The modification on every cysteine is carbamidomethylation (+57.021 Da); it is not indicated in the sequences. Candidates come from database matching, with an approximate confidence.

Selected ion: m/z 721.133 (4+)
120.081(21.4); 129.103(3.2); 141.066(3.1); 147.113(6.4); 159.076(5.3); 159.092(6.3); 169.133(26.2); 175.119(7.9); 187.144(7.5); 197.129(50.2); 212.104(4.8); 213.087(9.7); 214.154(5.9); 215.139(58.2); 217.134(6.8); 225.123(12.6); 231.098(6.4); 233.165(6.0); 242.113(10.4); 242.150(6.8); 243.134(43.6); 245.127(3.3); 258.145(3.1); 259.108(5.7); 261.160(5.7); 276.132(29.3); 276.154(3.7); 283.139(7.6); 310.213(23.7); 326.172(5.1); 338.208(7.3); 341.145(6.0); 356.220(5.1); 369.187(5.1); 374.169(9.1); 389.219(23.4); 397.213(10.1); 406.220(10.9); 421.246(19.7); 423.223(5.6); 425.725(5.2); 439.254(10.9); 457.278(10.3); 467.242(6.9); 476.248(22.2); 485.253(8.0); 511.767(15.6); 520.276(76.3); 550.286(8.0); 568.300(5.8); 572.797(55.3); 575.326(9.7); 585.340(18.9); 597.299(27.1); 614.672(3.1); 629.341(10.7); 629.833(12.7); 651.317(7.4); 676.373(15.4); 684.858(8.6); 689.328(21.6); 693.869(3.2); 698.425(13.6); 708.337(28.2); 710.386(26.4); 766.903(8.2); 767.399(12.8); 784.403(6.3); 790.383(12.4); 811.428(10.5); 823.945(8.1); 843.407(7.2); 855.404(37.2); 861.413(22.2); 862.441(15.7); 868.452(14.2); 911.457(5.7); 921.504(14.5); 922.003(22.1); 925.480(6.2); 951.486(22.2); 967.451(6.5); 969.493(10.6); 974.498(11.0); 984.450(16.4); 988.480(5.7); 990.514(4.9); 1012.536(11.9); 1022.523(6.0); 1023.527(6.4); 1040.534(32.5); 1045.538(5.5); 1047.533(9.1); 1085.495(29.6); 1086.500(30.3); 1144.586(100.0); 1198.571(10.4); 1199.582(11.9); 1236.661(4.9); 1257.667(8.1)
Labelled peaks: 120.081 imm F | 159.092 imm W | 175.119 y1 | 212.104 int(PGG) | 283.139 int(PGGA) | 310.213 int(PVL) | 326.172 int(PDL) | 369.187 b3 | 374.169 int(TTGN) | 389.219 int(LFQ) | 397.213 b7-H2O^2 | 406.220 b7^2 | 425.725 b8-H2O^2 | 457.278 int(PVLF) | 476.248 b9-H2O^2 | 485.253 b9^2 | 511.767 b10-H2O^2 | 572.797 y11^2 | 575.326 y5 | 585.340 int(PVLFQ) | 597.299 b5 | 614.672 y17^3 | 629.341 y12^2 | 629.833 y12^2+i | 676.373 y6 | 684.858 y13-NH3^2 | 698.425 int(PVLFQI) | 710.386 b6 | 766.903 y14^2 | 767.399 y14^2+i | 811.428 b7 | 868.452 b8 | 921.504 y17^2 | 922.003 y17^2+i | 951.486 b9-H2O | 969.493 b9 | 990.514 y9 | 1012.536 a10 | 1022.523 b10-H2O | 1023.527 b10-H2O+i | 1040.534 b10 | 1047.533 y10 | 1144.586 y11 | 1236.661 b12 | 1257.667 y12
Sequence: RPDLDLTGTAPVLFQIPGGAWTTGNKR
Estimated probability: 90%
Mods: none
Explained intensity: 47%
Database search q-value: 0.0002
Protein's organism: Mycobacterium tuberculosis
Order not fixed by the main ion series: R1-D3, L4-D5, P11-V12, F14-Q15, G19-W21, T23-K26

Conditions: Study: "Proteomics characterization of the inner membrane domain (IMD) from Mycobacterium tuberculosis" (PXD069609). In terms of species, the sample is from Mycobacterium tuberculosis TBR27. Sample conditions: material: inner membrane domain fraction; medium: Middlebrook 7H9 with OADC. Digestion was done with trypsin. The instrument used was Q Exactive.